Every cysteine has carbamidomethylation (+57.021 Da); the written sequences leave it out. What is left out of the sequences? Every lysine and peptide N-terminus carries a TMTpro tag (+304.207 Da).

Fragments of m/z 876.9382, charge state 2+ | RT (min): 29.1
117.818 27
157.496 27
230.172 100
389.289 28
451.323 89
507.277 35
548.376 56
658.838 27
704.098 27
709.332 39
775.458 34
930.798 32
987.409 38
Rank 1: SDSDYDMSPK (99%)
Monoisotopic mass: 1751.8533 Da | Mass error: +4.9 ppm | Matched intensity: 39% | Cleavages seen: 4 of 9 | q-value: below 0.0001
Ion assignments:
| m/z | ion |
|---|---|
| 451.323 | y1 |
| 548.376 | y2 |
| 507.277 | b2 |
| 709.332 | b4 |

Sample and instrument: Organism of origin: Mus musculus. Sample conditions: material: medial prefrontal cortex. enzyme=trypsin. The peptides were measured on Orbitrap Fusion Lumos.